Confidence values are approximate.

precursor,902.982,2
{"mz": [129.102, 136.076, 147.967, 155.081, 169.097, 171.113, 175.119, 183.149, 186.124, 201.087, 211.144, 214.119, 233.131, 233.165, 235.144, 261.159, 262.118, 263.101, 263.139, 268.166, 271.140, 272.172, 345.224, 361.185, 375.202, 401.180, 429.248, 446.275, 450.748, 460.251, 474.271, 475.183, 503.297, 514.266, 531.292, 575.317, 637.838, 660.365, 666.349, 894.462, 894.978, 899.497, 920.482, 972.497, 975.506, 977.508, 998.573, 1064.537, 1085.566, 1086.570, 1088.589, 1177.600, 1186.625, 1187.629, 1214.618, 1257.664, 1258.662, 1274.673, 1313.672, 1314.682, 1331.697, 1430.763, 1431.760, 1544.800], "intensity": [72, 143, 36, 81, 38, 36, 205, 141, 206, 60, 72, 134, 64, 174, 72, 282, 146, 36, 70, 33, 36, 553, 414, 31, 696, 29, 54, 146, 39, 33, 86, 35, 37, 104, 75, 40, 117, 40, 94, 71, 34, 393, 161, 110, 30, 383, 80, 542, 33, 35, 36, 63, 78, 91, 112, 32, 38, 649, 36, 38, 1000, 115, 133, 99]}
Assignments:
y1 +R 175.119
y3 +GL 345.224
y4 +D 460.251
y6 +SL 660.365
y8 +PY 920.482
y9 +G 977.508
y10 +S 1064.537
y12 +PI 1274.673
y12++ 637.838
y13 +G 1331.697
y13++ 666.349
y14 +V 1430.763
y15 +N 1544.800
b2 +LF 261.159
b3 +N 375.202
b4 +V 474.271
b5 +G 531.292
y13-H2O 1313.672
b5-NH3 514.266
b12-H2O 1214.618
a2 233.165
a4 446.275
a5 503.297
prec-NH3++ 894.462
int GP 155.081
int GL 171.113
int PI-CO 183.149
int NV-CO 186.124
int PI 211.144
int NV 214.119
int FN 262.118
int GPI 268.166
int NVG 271.140
int FNV 361.185
Imm-Y 136.076
y13-H2O isotope 1314.682
y14 isotope 1431.760
Possible identities:
1. LFNVGPISGPYSLDGLR, 99%
Calculated monoisotopic mass: 1803.9519 Da
Matched intensity: 75%
Cleavages seen: 11 of 16
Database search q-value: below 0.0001
Neutral mass: 1803.949 Da

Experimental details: The biological material was derived from Paracoccus denitrificans SD1. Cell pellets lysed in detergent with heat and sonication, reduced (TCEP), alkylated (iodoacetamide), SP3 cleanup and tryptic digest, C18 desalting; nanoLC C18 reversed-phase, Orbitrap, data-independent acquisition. Recorded for this sample: material: cells. Protein cleavage by trypsin. Mass spectrometer: Orbitrap Exploris 480. Fragmentation method: HCD.